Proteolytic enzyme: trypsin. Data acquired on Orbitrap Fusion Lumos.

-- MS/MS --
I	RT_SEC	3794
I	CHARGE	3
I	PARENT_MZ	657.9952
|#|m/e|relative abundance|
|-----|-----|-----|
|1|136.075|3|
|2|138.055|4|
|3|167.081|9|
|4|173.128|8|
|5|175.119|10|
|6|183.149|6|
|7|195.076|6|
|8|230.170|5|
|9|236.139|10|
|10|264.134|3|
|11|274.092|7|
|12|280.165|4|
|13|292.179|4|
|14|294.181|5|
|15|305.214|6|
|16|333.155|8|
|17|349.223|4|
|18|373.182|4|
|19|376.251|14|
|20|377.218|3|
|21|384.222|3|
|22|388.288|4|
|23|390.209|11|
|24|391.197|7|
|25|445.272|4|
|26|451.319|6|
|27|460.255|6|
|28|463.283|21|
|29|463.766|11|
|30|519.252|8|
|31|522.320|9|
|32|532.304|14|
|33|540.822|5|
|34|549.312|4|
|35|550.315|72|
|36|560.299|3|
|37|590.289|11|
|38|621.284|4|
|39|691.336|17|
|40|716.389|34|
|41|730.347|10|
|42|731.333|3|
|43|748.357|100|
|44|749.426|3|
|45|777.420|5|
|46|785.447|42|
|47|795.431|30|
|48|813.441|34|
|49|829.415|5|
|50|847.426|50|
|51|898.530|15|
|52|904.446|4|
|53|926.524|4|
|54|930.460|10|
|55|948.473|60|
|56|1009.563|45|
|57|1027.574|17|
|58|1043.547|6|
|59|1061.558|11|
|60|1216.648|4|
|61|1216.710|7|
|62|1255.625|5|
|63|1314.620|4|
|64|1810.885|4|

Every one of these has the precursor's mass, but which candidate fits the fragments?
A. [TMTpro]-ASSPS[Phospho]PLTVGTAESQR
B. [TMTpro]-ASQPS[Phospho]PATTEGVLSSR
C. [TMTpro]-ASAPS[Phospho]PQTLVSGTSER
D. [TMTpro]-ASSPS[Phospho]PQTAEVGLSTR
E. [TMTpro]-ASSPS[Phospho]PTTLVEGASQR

Choice A ([TMTpro]-ASSPS[Phospho]PLTVGTAESQR). Matched b and y ions per candidate: 12 for A, 3 for B, 4 for C, 5 for D and 6 for E.

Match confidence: 98%
Fragment ions: {"175.119": "y1", "305.214": "cleaved tag", "373.182": "y3-NH3", "376.251": "b1", "390.209": "y3", "445.272": "b2-H2O", "463.283": "b2", "519.252": "y4", "522.320": "a3", "532.304": "b3-H2O", "550.315": "b3", "590.289": "y5", "691.336": "y6", "716.389": "b5-H3PO4", "730.347": "y7-H2O", "731.333": "y7-NH3", "748.357": "y7", "813.441": "b6-H3PO4", "829.415": "y8-H2O", "847.426": "y8", "926.524": "b7-H3PO4", "930.460": "y9-H2O", "948.473": "y9", "1027.574": "b8-H3PO4", "1043.547": "y10-H2O", "1061.558": "y10"}